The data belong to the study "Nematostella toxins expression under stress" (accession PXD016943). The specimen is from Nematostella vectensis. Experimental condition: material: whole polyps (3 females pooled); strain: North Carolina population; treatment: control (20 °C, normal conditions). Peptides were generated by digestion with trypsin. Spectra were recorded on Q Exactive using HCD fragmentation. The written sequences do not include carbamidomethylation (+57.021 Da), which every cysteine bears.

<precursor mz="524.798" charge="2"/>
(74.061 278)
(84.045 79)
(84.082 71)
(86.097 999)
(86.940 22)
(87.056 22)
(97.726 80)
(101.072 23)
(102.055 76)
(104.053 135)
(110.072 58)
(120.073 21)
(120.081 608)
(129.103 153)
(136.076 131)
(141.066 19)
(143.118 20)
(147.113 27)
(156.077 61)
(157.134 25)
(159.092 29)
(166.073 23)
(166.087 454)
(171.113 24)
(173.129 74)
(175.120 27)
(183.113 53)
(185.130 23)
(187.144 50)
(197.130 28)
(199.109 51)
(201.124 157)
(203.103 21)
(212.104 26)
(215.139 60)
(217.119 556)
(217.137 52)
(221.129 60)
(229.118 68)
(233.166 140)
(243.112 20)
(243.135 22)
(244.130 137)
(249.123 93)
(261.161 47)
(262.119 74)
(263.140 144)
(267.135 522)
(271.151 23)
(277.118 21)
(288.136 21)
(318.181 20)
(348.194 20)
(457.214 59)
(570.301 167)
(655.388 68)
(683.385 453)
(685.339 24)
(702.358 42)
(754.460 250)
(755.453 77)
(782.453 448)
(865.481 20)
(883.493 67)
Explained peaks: y1 = 166.087, y2 = 267.135, b2 = 271.151, b4 = 457.214, b5 = 570.301, b6 = 683.385, b7 = 782.453, b8 = 883.493, y2-18 = 249.123, y3-18 = 348.194, a1 = 87.056, a6 = 655.388, a7 = 754.460, int(VT-28) = 173.129, int(VT-18) = 183.113, int(VT) = 201.124, int(EI-28) = 215.139, int(EI) = 243.135, immonium T = 74.061, immonium E-18 = 84.045, immonium L/I = 86.097, immonium E = 102.055, immonium F = 120.081
Assignment: NRGEILVTF
Chance of being right: 0.99
Molecular formula: C47H77N13O14 | Monoisotopic mass: 1047.5713 Da | Share of listed intensity explained: 65% | From protein: Peptidase S9 prolyl oligopeptidase catalytic domain-containing protein (NEMVEDRAFT_v1g163628, A7RWV1) | Protein's organism: Nematostella vectensis | Precursor neutral mass: 1047.581 Da | Residues the ladder does not order: N1-R2, G3-E4